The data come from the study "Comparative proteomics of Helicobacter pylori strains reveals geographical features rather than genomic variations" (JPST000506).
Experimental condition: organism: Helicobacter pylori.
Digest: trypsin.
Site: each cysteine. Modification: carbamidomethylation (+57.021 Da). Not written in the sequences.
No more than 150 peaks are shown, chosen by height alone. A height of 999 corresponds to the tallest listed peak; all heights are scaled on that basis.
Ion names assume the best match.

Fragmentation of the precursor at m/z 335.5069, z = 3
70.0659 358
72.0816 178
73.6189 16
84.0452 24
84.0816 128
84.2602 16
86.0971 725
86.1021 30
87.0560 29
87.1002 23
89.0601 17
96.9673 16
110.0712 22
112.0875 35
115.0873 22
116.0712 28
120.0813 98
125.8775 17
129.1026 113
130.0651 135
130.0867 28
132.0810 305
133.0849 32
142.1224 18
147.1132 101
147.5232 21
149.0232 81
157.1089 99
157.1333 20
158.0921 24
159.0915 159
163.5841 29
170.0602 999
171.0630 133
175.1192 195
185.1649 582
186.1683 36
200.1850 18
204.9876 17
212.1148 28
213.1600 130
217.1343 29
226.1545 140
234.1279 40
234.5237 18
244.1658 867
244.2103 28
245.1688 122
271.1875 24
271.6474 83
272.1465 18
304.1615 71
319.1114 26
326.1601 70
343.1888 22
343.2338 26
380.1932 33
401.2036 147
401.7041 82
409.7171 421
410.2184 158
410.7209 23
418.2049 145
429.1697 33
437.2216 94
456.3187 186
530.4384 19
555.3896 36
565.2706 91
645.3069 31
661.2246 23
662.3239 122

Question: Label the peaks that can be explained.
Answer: 70.0659 P immonium, 84.0452 E-H2O immonium, 87.0560 N immonium, 112.0875 R-NH3 immonium, 120.0813 F immonium, 157.1089 y1-H2O, 158.0921 y1-NH3, 159.0915 W immonium, 163.5841 b2-NH3++, 175.1192 y1, 304.1615 y2, 326.1601 b2-NH3, 343.1888 b2, 401.2036 y6-NH3++, 401.7041 y6-NH3++ isotope, 409.7171 y6++, 410.2184 y6++ isotope, 410.7209 y6++ 2nd isotope, 418.2049 y3, 565.2706 y4, 662.3239 y5

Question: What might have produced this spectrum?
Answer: WRPFNER
Conf.: 0.99
Also possible: -

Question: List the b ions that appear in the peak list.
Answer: b2.